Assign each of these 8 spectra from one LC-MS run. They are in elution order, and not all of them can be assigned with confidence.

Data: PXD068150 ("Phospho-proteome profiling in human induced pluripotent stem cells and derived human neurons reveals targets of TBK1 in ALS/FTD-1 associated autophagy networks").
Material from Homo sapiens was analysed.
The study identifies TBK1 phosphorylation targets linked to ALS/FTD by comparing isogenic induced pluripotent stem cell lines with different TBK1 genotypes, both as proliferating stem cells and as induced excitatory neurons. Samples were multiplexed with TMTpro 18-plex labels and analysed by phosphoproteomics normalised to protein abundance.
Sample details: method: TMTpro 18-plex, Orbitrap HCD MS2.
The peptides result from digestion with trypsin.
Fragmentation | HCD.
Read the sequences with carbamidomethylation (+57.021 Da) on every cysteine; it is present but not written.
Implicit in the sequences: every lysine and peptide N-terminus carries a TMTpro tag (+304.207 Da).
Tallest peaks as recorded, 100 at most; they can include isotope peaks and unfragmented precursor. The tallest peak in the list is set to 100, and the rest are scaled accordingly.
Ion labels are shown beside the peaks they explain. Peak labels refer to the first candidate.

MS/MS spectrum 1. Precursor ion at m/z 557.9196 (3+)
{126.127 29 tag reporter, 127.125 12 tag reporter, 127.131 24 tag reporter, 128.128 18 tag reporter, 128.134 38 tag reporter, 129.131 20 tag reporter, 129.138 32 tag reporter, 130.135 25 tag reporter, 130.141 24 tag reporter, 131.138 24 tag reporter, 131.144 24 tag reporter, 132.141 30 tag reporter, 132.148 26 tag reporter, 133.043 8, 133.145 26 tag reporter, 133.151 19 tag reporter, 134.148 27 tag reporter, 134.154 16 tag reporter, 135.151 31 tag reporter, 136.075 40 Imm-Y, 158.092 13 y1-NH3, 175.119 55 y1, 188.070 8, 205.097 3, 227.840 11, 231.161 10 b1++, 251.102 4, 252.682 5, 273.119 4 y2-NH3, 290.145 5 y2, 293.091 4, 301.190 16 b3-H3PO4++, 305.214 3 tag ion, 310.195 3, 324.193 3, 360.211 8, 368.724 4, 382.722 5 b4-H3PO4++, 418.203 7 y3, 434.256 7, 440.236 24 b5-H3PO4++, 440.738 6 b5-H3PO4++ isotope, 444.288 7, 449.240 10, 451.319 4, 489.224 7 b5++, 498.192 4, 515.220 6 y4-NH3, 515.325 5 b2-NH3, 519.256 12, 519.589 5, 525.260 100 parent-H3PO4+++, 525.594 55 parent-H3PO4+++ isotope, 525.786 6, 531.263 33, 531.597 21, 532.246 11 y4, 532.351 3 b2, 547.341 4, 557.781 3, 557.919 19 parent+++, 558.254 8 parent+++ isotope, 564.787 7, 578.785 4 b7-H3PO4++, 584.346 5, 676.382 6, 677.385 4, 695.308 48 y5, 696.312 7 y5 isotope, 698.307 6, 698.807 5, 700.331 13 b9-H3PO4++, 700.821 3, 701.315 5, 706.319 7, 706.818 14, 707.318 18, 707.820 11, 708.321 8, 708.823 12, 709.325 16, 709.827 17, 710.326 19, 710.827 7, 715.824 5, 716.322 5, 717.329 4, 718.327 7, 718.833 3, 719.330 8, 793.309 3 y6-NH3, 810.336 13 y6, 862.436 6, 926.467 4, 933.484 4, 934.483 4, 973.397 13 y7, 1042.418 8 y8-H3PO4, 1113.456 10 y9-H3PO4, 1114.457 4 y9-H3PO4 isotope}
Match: RAS(+79.97)YDYNQDR, 0.99
Bond coverage: 9 of 9
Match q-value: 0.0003

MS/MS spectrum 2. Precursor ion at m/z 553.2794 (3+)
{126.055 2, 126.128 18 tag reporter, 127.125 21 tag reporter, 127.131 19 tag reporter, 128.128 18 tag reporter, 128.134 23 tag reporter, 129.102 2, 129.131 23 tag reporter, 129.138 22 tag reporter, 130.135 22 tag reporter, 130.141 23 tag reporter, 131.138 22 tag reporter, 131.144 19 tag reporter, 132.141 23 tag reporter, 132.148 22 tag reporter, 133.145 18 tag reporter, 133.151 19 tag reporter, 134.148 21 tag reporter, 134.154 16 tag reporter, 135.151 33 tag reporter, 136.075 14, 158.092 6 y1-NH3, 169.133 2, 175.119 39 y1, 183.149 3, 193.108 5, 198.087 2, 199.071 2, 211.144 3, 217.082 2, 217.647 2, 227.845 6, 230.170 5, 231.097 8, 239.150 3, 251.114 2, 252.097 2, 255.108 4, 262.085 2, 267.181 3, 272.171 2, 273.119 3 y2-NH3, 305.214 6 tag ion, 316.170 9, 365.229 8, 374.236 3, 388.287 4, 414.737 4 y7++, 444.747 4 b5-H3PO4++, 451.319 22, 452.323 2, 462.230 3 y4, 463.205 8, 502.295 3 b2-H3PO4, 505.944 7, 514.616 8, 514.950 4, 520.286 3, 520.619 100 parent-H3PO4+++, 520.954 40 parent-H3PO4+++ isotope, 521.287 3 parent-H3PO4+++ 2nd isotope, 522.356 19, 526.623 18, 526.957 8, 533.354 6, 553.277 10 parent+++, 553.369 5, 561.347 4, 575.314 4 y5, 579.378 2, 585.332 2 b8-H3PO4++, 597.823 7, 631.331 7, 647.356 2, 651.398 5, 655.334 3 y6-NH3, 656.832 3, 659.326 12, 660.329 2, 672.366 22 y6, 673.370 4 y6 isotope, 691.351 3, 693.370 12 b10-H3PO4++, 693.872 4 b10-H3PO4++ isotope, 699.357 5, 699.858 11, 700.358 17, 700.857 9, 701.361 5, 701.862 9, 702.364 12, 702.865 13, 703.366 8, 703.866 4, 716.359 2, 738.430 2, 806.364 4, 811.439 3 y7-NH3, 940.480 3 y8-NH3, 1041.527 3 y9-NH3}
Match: S(+79.97)QTERPLATDR, 0.99
Bond coverage: 5 of 10
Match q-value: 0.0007

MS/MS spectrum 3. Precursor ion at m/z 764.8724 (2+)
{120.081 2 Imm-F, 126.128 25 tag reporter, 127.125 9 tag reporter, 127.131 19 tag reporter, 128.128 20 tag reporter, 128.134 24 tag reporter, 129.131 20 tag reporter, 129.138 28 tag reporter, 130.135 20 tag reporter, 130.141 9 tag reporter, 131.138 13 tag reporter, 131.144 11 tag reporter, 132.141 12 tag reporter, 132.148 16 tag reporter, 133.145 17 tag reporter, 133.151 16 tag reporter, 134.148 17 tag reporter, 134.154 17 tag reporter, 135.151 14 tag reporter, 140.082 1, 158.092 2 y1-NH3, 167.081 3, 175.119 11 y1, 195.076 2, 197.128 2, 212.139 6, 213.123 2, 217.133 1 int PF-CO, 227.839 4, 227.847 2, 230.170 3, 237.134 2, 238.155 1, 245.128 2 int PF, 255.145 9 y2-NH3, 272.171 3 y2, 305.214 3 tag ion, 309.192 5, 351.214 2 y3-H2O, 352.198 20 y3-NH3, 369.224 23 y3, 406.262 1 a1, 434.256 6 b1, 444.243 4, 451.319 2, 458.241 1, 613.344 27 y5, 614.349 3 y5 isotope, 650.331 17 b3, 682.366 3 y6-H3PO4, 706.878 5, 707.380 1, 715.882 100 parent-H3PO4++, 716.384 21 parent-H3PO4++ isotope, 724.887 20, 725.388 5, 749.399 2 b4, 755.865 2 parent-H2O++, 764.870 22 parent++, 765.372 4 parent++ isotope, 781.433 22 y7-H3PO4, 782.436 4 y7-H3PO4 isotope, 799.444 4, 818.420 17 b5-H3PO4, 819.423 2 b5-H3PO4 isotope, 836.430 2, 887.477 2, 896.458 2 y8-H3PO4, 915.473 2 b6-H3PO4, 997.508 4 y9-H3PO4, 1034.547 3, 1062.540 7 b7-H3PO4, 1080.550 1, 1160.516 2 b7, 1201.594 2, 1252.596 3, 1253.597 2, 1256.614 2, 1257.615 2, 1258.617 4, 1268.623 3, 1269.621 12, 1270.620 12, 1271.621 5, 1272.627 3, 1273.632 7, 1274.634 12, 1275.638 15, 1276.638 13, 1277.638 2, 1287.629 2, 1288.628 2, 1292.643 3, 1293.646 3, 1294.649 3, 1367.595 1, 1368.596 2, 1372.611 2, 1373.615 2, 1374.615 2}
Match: ETDVS(+79.97)PFPPR, 0.99
Bond coverage: 7 of 9
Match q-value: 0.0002

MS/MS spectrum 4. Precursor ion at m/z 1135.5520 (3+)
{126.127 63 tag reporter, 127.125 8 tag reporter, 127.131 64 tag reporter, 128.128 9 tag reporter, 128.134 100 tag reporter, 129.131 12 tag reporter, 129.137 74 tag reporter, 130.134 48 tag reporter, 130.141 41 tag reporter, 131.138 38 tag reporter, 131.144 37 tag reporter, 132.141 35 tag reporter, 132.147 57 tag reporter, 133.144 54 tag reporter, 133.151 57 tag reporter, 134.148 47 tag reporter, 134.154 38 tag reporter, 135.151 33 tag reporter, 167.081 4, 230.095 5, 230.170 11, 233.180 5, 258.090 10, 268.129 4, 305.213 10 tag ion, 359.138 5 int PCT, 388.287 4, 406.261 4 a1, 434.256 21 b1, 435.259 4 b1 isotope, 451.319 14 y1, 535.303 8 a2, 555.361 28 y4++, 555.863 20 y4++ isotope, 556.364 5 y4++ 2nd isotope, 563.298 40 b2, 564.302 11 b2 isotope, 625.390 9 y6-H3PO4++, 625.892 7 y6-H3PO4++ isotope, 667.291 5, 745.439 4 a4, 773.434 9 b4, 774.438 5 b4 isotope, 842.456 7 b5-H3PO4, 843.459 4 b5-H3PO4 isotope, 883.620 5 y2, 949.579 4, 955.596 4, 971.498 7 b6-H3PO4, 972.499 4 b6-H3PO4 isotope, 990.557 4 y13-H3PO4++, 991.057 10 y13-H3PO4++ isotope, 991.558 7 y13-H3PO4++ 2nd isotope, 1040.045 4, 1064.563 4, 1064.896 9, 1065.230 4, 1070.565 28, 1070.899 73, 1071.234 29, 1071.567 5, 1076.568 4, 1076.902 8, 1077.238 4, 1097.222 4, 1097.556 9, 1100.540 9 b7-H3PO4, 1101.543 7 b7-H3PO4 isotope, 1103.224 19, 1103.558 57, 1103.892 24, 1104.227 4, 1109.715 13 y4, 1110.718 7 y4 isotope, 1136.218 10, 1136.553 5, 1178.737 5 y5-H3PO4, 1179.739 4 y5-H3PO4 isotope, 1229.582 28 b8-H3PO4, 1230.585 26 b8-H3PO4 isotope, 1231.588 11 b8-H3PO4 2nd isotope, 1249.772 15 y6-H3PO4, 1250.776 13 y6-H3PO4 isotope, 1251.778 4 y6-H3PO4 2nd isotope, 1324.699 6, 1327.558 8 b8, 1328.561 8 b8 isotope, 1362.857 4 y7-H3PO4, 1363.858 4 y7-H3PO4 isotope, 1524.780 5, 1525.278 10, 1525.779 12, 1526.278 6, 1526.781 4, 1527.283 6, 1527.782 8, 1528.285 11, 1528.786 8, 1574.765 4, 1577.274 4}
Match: EEPLS(+79.97)EEEPCTSTAIAS(+79.97)PEKK, 0.99
Bond coverage: 7 of 20
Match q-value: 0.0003

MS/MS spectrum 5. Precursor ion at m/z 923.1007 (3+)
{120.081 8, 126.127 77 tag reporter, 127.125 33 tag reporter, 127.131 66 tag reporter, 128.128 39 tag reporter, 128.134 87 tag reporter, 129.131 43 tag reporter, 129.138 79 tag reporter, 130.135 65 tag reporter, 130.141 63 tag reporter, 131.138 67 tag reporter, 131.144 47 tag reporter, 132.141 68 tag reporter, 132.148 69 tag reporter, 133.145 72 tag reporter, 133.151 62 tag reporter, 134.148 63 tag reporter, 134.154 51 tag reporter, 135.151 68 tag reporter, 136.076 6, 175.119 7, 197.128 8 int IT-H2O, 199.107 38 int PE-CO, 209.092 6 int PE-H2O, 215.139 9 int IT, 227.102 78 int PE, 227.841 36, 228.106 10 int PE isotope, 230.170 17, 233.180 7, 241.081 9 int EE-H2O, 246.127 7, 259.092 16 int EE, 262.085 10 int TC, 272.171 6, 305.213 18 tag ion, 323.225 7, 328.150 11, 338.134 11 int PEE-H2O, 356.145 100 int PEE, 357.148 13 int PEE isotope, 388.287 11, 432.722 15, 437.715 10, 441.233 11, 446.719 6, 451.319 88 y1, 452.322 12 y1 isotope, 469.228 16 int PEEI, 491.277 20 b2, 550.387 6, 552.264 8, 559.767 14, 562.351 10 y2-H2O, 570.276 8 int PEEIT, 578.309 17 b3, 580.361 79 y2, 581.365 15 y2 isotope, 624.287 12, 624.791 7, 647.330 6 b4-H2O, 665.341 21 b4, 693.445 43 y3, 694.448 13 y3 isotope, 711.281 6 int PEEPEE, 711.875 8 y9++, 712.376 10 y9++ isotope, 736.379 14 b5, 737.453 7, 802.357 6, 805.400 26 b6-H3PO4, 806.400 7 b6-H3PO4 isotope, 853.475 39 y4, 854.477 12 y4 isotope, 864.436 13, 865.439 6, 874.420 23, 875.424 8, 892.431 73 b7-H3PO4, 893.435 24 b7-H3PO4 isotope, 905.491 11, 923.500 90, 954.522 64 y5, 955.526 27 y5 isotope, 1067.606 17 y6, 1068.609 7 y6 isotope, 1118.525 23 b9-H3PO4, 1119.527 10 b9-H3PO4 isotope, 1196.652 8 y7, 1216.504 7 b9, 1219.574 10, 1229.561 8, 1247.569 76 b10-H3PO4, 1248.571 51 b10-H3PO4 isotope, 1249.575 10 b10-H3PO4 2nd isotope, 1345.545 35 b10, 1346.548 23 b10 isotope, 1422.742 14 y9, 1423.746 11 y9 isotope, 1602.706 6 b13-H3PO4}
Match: GESSAS(+79.97)SPEEPEEITCLEK, 0.55; GESSASS(+79.97)PEEPEEITCLEK, 0.45
The doubt is over which residue is modified.

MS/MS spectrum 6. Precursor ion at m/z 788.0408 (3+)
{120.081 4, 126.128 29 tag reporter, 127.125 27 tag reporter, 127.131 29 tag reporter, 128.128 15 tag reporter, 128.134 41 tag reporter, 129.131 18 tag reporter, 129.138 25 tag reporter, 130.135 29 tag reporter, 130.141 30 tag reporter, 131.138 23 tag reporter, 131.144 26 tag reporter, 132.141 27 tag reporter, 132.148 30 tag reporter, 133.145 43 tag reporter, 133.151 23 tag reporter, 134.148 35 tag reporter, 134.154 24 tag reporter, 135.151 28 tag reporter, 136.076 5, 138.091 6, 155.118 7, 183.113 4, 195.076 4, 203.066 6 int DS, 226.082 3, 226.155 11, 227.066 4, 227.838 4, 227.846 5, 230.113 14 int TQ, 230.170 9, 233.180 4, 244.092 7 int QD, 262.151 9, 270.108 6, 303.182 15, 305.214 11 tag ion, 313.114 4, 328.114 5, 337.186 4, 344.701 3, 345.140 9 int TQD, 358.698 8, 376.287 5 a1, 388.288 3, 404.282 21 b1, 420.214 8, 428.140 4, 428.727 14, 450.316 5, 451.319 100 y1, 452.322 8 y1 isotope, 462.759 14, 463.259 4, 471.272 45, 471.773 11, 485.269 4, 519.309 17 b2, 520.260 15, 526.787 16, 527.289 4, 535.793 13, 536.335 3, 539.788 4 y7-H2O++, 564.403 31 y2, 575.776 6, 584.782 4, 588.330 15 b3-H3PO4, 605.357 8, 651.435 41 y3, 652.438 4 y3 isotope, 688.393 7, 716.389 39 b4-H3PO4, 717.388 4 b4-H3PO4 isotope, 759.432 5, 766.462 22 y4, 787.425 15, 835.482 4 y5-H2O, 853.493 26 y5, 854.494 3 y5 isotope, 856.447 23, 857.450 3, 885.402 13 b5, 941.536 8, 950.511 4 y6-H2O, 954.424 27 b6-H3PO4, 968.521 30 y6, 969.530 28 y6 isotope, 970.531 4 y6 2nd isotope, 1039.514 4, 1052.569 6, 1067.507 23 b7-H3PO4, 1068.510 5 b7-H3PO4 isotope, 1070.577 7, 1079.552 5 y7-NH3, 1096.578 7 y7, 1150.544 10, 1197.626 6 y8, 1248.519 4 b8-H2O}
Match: VDS(+79.97)QAS(+79.97)ITQDSDSIK, 0.99
Bond coverage: 11 of 14
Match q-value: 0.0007

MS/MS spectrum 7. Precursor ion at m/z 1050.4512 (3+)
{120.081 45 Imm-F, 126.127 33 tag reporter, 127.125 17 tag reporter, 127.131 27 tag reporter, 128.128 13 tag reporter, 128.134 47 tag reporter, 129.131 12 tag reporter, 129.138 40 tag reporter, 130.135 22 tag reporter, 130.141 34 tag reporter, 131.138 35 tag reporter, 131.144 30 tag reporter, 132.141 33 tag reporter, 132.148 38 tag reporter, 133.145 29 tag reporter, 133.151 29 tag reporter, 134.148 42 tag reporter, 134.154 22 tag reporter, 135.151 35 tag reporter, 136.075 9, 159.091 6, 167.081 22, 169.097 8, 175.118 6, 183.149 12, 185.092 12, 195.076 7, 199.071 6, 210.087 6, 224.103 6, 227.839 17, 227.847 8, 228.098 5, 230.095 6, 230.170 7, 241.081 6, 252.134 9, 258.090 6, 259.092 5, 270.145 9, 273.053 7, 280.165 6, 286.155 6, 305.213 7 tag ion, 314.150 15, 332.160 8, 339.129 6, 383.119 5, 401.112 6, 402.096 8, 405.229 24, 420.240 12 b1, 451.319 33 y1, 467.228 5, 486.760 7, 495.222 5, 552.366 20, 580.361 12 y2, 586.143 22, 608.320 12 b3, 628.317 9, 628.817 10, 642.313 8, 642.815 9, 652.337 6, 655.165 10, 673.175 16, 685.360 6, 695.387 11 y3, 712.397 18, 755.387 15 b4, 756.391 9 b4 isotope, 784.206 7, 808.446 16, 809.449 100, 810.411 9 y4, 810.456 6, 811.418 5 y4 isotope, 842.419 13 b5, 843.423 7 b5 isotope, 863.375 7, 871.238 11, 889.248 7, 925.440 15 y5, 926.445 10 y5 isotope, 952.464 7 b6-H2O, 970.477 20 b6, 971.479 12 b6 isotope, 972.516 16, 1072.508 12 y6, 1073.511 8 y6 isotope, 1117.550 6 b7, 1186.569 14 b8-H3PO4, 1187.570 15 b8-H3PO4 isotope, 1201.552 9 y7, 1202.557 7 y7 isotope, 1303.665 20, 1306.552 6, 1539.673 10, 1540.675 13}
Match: DSTFSQFS(+79.97)PIS(+79.97)SAEEFDDDEK, 0.50; DSTFSQFS(+79.97)PISS(+79.97)AEEFDDDEK, 0.45
The doubt is over which residue is modified.

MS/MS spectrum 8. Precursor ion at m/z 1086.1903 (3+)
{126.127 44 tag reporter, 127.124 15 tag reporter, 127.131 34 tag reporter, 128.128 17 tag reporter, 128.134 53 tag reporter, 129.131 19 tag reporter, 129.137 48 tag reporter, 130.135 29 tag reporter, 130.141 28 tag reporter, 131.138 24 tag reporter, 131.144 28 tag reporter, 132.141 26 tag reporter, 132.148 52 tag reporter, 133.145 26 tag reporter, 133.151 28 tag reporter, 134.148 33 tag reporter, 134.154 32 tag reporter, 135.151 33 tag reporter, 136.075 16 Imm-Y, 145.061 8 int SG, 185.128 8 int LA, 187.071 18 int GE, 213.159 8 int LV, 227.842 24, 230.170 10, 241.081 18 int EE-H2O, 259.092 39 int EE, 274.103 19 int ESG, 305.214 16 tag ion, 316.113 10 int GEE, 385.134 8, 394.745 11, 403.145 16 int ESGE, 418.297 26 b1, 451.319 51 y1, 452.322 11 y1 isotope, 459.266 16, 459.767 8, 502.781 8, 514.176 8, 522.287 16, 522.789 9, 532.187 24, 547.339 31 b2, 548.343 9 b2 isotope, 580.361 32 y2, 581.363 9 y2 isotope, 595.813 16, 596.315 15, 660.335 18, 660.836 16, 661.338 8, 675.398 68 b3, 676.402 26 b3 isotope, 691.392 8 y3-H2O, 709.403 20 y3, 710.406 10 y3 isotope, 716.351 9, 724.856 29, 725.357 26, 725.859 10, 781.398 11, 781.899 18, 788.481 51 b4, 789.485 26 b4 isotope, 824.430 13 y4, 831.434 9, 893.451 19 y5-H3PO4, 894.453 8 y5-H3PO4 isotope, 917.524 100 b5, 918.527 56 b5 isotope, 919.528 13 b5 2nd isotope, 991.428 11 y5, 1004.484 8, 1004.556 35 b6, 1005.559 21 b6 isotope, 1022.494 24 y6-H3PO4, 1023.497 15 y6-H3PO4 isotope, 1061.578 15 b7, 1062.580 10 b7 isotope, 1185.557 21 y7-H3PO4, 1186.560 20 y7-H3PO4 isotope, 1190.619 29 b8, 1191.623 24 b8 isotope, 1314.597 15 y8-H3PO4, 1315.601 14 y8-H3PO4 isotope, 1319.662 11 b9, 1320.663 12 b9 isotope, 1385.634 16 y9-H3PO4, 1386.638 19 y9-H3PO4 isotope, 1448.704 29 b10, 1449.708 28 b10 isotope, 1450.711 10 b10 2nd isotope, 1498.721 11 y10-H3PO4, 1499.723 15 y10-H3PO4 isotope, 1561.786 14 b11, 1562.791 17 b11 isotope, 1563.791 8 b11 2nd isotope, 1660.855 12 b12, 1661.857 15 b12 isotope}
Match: LEQLESGEEELVLAEYES(+79.97)DEEK, 0.99
Bond coverage: 17 of 21
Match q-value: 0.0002